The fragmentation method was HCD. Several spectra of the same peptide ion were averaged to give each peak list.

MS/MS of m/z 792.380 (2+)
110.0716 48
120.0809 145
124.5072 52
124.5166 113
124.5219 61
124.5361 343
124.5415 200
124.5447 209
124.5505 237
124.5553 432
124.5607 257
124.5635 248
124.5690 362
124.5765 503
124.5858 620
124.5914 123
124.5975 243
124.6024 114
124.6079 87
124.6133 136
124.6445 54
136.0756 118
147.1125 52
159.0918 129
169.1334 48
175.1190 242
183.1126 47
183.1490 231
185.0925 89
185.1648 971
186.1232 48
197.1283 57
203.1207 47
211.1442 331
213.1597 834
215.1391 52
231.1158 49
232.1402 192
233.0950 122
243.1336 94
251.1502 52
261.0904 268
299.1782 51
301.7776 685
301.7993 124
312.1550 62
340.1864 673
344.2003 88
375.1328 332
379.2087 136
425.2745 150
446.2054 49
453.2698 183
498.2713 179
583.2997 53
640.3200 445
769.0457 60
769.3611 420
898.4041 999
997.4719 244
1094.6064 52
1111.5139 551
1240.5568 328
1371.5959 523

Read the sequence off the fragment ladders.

For the precursor at m/z 792.380 in charge state 2+, the neutral mass is 1582.745 Da.

We read the y series from the C-terminus, starting from water plus a proton (19.018):
y1 175.1190: +156.1012 = R
y2 232.1402: +57.0212 = G
y3 379.2087: +147.0685 = F
y5 583.2997: +204.0910 = a gap (could be F + G, in either order)
y6 640.3200: +57.0203 = G
y7 769.3611: +129.0411 = E
y8 898.4041: +129.0430 = E
y9 997.4719: +99.0678 = V
y10 1111.5139: +114.0420 = N
y11 1240.5568: +129.0429 = E
y12 1371.5959: +131.0391 = M
What is left from the last y ion to MH+: 212.16 = a gap (could be L/I + V, in either order)

b ions read from the N-terminal end; the starting point is a proton (1.007):
b2 213.1597: +212.1524 = a gap (could be L/I + V, in either order)
b3 344.2003: +131.0406 = M

Combined: [gap 212.1524]MENVEEG[gap 204.0910]FGR. These steps give only the mass of each gap.

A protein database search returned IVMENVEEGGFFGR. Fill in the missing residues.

212.1524 Da is IV, whose residues add up to 212.152.
204.0910 Da is GF, whose residues add up to 204.090.
Peptide mass: 1582.745 Da (calculated).

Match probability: 0.99
Ions assigned: 120.0809 is imm F | 175.1190 is y1 | 185.1648 is a2 | 203.1207 is int VM-CO | 213.1597 is b2 | 231.1158 is int VM | 232.1402 is y2 | 233.0950 is int ME-CO | 261.0904 is int ME | 344.2003 is b3 | 375.1328 is int MEN | 379.2087 is y3 | 583.2997 is y5 | 640.3200 is y6 | 769.3611 is y7 | 898.4041 is y8 | 997.4719 is y9 | 1111.5139 is y10 | 1240.5568 is y11 | 1371.5959 is y12